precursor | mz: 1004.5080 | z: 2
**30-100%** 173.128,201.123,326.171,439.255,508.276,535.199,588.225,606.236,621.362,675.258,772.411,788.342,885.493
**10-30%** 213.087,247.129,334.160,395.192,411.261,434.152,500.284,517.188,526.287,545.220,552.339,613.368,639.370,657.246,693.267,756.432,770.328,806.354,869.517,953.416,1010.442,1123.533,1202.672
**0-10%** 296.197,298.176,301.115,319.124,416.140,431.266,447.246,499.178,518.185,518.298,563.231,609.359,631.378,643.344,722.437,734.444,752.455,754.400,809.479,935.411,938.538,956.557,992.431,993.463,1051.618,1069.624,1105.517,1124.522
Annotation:
mz,ion
247.129,y2
334.160,y3
447.246,y4
772.411,y7
885.493,y8
1202.672,y11
319.124,b3
434.152,b4
535.199,b5
606.236,b6
693.267,b7
806.354,b8
953.416,b9
1010.442,b10
1123.533,b11
754.400,y7-H2O
301.115,b3-H2O
416.140,b4-H2O
517.188,b5-H2O
588.225,b6-H2O
675.258,b7-H2O
788.342,b8-H2O
935.411,b9-H2O
992.431,b10-H2O
1105.517,b11-H2O
173.128,int(SI-CO)
201.123,int(SI)
213.087,int(PD)
326.171,int(IPD)
431.266,int(IFGI)
439.255,int(IIPD)
526.287,int(PDIIS)
639.370,int(PDIISL)
Shortlist:
- [+43.0058]-SSTDTASIFGIIPDIISLD | 99%
Modifications: carbamylation on the N-terminus
Monoisotopic mass: 2007.0048 Da
Precursor error: -1.7 ppm
Backbone bonds with an ion: 13 of 18
Organism: Homo sapiens

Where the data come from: Origin (species): Homo sapiens. Dissociation method: HCD.